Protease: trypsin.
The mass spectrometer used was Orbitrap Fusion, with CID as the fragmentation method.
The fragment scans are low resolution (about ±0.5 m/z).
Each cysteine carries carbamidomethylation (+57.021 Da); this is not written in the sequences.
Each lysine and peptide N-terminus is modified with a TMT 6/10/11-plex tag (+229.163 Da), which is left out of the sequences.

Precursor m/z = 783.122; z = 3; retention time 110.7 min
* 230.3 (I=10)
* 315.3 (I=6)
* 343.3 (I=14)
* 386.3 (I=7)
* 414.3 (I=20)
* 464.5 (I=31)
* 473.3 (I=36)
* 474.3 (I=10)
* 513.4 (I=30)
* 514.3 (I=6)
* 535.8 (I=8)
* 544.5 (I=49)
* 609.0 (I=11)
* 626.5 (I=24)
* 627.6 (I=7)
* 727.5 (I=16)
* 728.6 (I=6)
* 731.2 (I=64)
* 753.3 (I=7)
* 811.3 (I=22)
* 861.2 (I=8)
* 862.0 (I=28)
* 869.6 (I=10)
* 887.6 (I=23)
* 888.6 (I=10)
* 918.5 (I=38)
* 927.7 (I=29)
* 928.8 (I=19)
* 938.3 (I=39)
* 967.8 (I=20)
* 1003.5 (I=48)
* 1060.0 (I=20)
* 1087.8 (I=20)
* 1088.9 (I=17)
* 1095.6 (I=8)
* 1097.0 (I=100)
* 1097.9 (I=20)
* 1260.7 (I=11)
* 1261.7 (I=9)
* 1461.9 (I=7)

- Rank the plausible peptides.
  IAVLTCPFECPKPK - 99%

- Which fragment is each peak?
  315.3 (a1), 343.3 (b1), 386.3 (a2), 414.3 (b2), 464.5 (y4 2+), 473.3 (y2), 474.3 (y2 iso1), 513.4 (b3), 514.3 (b3 iso1), 544.5 (y5 2+), 609.0 (y6 2+), 626.5 (b4), 627.6 (b4 iso1), 727.5 (b5), 728.6 (b5 iso1), 731.2 (y8 2+), 811.3 (y9 2+), 869.6 (b6-H2O), 887.6 (b6), 888.6 (b6 iso1), 918.5 (y11 2+), 927.7 (y4), 928.8 (y4 iso1), 938.3 (b12 2+), 967.8 (y12 2+), 1003.5 (y13 2+), 1087.8 (y5), 1088.9 (y5 iso1), 1260.7 (b9), 1261.7 (b9 iso1)